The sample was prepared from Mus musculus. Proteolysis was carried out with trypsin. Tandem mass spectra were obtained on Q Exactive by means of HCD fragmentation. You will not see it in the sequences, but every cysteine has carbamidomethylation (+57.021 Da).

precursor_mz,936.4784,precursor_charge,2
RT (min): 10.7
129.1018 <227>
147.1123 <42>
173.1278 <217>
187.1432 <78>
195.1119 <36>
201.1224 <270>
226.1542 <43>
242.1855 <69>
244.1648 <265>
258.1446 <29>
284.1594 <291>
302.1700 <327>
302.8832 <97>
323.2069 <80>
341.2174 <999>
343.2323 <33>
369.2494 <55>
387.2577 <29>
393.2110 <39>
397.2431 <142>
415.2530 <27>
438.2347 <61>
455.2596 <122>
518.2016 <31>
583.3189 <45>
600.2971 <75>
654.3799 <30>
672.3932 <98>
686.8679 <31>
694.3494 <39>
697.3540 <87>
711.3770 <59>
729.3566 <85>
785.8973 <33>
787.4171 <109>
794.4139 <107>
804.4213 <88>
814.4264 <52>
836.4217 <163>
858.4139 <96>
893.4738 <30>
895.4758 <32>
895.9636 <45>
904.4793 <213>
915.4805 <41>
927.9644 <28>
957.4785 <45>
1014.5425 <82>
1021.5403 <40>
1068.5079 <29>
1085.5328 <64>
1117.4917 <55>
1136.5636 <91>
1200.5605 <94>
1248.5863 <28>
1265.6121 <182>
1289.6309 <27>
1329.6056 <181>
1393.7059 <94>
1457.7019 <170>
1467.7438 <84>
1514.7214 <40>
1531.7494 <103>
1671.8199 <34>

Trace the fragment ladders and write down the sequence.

From precursor m/z 936.4784 and charge 2+, the neutral mass comes to 1870.942 Da.

The y-ion series, read from the C-terminus, with a start of 19.018 (water plus a proton):
y1 147.1123: +128.0945 = K
y2 244.1648: +97.0525 = P
y3 341.2174: +97.0526 = P
y4 455.2596: +114.0422 = N
y5 583.3189: +128.0593 = Q
y6 711.3770: +128.0581 = Q
y7 858.4139: +147.0369 = M(+15.99)
y8 957.4785: +99.0646 = V
y9 1085.5328: +128.0543 = Q
y10 1200.5605: +115.0277 = D
y11 1329.6056: +129.0451 = E
y12 1457.7019: +128.0963 = K
y14 1671.8199: +214.1180 = possibly L/I + T
Last y ion to MH+: 200.13 = possibly L/I + S, or T + V

Start at 1.007 (a proton) and follow the b series from the N-terminus:
b2 201.1224: +200.1151 = possibly L/I + S, or T + V
b3 302.1700: +101.0476 = T
b4 415.2530: +113.0830 = L/I
b6 672.3932: +257.1402 = possibly E + K, or R + T
b7 787.4171: +115.0239 = D
b8 915.4805: +128.0634 = Q
b9 1014.5425: +99.0620 = V
b11 1289.6309: +275.0884 = possibly M(+15.99) + Q
b13 1531.7494: +242.1185 = possibly E + L/I, or K + N, or N + Q
What remains between the final b ion and the whole peptide (MH+, less water)? 322.19 = an open gap

Sequence with mass gaps: {200.1151}TLKEDQVM[+15.9949]QQNPPK. Leu and Ile weigh the same, so both are written L.

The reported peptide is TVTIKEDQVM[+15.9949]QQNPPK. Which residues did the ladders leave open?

TV accounts for the 200.1151 gap (calc. 200.116).
Calculated mass 1870.946 Da; observed 1870.942 Da.

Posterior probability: 99%
Ion assignments: 129.1018: y1-H2O, 147.1123: y1, 173.1278: a2, 195.1119: internal-PP, 201.1224: b2, 226.1542: y2-H2O, 242.1855: internal-IK, 244.1648: y2, 258.1446: internal-KE, 284.1594: b3-H2O, 302.1700: b3, 323.2069: y3-H2O, 341.2174: y3, 343.2323: internal-TIK, 387.2577: a4, 397.2431: b4-H2O, 415.2530: b4, 438.2347: y4-NH3, 455.2596: y4, 518.2016: internal-M[+15.9949]QQN, 583.3189: y5, 654.3799: b6-H2O, 672.3932: b6, 694.3494: y6-NH3, 697.3540: y12-CH4SO++, 711.3770: y6, 729.3566: y12++, 785.8973: y13++, 787.4171: b7, 794.4139: y7-CH4SO, 804.4213: y14-CH4SO++, 836.4217: y14++, 858.4139: y7, 904.4793: parent-CH4SO++, 915.4805: b8, 927.9644: parent-NH3++, 957.4785: y8, 1014.5425: b9, 1021.5403: y9-CH4SO, 1068.5079: y9-NH3, 1085.5328: y9, 1136.5636: y10-CH4SO, 1200.5605: y10, 1265.6121: y11-CH4SO, 1289.6309: b11, 1329.6056: y11, 1393.7059: y12-CH4SO, 1457.7019: y12, 1467.7438: b13-CH4SO, 1514.7214: b13-NH3, 1531.7494: b13, 1671.8199: y14